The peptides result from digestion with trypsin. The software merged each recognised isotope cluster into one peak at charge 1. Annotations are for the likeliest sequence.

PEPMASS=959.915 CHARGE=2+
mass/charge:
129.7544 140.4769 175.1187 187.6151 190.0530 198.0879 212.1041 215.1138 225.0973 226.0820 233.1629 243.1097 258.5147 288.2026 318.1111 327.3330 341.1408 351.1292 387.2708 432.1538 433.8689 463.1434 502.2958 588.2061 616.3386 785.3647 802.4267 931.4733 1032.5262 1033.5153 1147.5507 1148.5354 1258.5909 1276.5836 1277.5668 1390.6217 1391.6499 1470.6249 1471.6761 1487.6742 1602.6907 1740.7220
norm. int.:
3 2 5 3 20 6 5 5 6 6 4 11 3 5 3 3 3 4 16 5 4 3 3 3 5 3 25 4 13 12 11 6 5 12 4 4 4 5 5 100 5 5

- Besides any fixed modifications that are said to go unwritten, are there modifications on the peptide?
  Yes. Modification entry: acetylation on the N-terminus and oxidation on M1.

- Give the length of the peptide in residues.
  The peptide is 15 residues long.

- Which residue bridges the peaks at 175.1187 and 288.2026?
  Gap of 113.0839 observed, consistent with residue mass 113.0841 for leucine or isoleucine (L/I).

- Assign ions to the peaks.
  y1 = 175.1187 | y2 = 288.2026 | y3 = 387.2708 | y4 = 502.2958 | y5 = 616.3386 | y6 = 802.4267 | y10 = 1276.5836 | y11 = 1390.6217 | y12 = 1487.6742 | b1 = 190.0530 | b2 = 318.1111 | b3 = 432.1538 | NP internal = 212.1041 | QN-CO internal = 215.1138 | QN internal = 243.1097

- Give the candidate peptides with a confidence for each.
  #1 [Acetyl]-M[Oxidation]QNPNEDTEWNDVLR | 0.99

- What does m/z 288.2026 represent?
  m/z 288.2026: y2, the last 2 residues (LR), charge 1+.